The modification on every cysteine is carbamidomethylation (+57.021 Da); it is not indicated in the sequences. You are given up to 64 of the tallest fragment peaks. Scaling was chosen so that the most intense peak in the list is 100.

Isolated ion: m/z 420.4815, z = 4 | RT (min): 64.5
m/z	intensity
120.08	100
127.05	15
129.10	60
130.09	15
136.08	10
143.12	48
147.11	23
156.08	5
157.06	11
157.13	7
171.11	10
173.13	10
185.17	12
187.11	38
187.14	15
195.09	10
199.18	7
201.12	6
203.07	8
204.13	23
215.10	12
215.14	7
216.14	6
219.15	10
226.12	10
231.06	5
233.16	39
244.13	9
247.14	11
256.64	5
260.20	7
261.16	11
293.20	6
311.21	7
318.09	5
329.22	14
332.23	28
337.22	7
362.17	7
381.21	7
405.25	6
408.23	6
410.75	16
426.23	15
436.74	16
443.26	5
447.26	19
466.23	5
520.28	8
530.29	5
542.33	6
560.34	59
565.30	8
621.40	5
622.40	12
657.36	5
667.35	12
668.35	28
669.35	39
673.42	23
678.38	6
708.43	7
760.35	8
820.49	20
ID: KSLNSDDVFILDKGK
Chance of being right: 99%
Competing matches: none
Modified residues: none | Formula: C74H123N19O25 | Order taken from the database: K1-S2
Interpreted peaks: 120.08 imm F, 129.10 y1-H2O, 130.09 y1-NH3, 147.11 y1, 173.13 int SL-CO, 187.11 y2-NH3, 201.12 int SL, 203.07 int SD, 204.13 y2, 215.10 int DV, 216.14 b2, 219.15 int VF-CO, 231.06 int DD, 233.16 int FI-CO, 244.13 int DK, 247.14 int VF, 256.64 b5-H2O²⁺, 261.16 int FI, 311.21 b3-H2O, 318.09 int SDD, 329.22 b3, 332.23 y3, 337.22 y6²⁺, 362.17 int DVF, 410.75 y7²⁺, 426.23 b4-NH3, 443.26 b4, 447.26 y4, 530.29 b5, 542.33 y5-H2O, 560.34 y5, 673.42 y6, 760.35 b7, 820.49 y7

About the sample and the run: The sample under study is from Nematostella vectensis. Proteins were subjected to digestion with trypsin. Run on Q Exactive, fragmented with HCD.